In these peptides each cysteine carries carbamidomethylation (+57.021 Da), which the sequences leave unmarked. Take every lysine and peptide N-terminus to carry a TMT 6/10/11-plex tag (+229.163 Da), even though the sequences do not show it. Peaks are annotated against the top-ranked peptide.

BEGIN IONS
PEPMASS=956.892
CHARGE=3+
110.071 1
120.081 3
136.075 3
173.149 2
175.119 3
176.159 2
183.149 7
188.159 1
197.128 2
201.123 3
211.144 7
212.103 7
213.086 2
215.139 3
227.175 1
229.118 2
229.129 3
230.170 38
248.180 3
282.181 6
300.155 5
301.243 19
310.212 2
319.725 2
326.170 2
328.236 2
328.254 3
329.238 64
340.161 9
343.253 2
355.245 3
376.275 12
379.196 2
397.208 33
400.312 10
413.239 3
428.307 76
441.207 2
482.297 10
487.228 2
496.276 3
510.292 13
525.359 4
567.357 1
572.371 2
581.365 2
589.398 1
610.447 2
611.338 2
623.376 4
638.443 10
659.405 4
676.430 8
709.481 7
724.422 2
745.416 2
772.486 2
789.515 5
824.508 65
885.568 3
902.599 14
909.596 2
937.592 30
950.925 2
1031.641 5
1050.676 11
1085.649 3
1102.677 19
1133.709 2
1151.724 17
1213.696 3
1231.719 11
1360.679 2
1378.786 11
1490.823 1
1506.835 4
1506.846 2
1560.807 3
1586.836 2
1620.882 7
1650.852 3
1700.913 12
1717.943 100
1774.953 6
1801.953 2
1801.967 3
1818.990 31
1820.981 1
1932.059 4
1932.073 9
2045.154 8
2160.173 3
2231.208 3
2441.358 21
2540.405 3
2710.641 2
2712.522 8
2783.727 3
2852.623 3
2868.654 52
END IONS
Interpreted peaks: {"376.275": "y1", "589.398": "y3", "676.430": "y4", "789.515": "y5", "902.599": "y6", "1031.641": "y7", "1102.677": "y8", "1231.719": "y9", "1378.786": "y10", "1506.846": "y11", "1620.882": "y12", "1717.943": "y13", "1818.990": "y14", "1932.073": "y15", "2045.154": "y16", "2160.173": "y17", "2231.208": "y18", "2441.358": "y20", "2540.405": "y21", "329.238": "b1", "428.307": "b2", "525.359": "b3", "638.443": "b4", "709.481": "b5", "824.508": "b6", "937.592": "b7", "1050.676": "b8", "1151.724": "b9", "572.371": "y3-NH3", "659.405": "y4-NH3", "772.486": "y5-NH3", "885.568": "y6-NH3", "1085.649": "y8-NH3", "745.416": "y11-NH3++", "1700.913": "y13-NH3", "1801.967": "y14-NH3", "1133.709": "b9-H2O", "301.243": "a1", "400.312": "a2", "610.447": "a4", "909.596": "a7", "2868.654": "precursor", "183.149": "PL-CO internal", "197.128": "VP internal", "201.123": "LS internal", "211.144": "PL internal", "212.103": "PN internal", "215.139": "IT internal", "227.175": "II internal", "229.118": "DI internal", "282.181": "PLA internal", "300.155": "LAD internal", "310.212": "VPL internal", "340.161": "PNQ internal", "397.208": "PLAD internal", "413.239": "LADI internal", "441.207": "TPNQ internal", "487.228": "PNQF internal", "510.292": "PLADI internal", "623.376": "PLADII internal", "120.081": "imm. F", "230.170": "cleaved tag"}
Hits:
#1 VVPLADIITPNQFEAELLSGRK [0.99]
Modified residues: only the fixed ones
Monoisotopic mass: 2867.6526 Da
Share of listed intensity explained: 89%
Cleavages seen: 20 of 21
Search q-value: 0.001
Protein: Pyridoxal kinase (PDXK, O00764)
Observed mass: 2867.654 Da
Order not fixed by the main ion series: G20-R21

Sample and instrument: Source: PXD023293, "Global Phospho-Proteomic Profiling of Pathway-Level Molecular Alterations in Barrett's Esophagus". The sample is from Homo sapiens. Sample conditions: material: esophageal biopsy; multiplexed: Barrett's esophagus, paired adjacent normal and non-Barrett's control biopsies. The digesting enzyme was trypsin. For these measurements the instrument was Q Exactive HF-X. Processing: isotope clusters collapsed and converted to charge 1; other peaks left as measured.